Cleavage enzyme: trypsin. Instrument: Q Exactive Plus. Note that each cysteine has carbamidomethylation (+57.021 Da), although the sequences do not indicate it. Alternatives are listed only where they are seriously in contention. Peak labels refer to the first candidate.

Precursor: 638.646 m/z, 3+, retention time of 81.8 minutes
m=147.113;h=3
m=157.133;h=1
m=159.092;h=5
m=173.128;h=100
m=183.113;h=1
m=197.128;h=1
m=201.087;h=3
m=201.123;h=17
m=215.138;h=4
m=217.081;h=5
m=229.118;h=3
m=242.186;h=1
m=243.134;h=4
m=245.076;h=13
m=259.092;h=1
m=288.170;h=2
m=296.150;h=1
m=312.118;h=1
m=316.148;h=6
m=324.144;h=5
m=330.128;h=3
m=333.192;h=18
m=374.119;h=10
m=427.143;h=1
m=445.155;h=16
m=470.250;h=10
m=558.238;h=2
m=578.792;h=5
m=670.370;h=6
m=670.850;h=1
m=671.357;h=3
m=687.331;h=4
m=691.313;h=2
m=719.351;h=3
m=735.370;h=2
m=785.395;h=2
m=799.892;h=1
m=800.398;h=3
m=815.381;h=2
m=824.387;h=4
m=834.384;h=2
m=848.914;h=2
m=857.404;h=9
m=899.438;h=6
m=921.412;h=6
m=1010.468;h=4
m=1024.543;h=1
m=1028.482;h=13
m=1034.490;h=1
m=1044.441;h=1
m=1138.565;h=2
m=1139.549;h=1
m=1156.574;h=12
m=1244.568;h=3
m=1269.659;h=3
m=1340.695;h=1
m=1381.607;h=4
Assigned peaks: 147.113 (y1), 333.192 (y2), 470.250 (y3), 670.370 (y5), 785.395 (y6), 899.438 (y7), 1028.482 (y8), 1156.574 (y9), 578.792 (y9^2+), 1269.659 (y10), 1340.695 (y11), 670.850 (y11^2+), 735.370 (y12^2+), 799.892 (y13^2+), 857.404 (y14^2+), 201.123 (b2), 316.148 (b3), 1244.568 (b11), 1010.468 (y8-18), 1138.565 (y9-18), 1139.549 (y9-17), 183.113 (b2-18), 173.128 (a2), 201.087 (int EA), 217.081 (int DE-28), 229.118 (int LD), 242.186 (int IK), 245.076 (int DE), 259.092 (int EE), 296.150 (int HW-28), 312.118 (int EEA-18), 324.144 (int HW), 330.128 (int EEA), 374.119 (int DEE), 445.155 (int DEEA), 159.092 (Imm-W)
Hits: {"SLDEEAIKENN[+0.9840]SIHWK": "95%"}
Share of listed intensity explained: 84%
Precursor neutral mass: 1912.916 Da
Order not fixed by the main ion series: S1-L2, S12-I13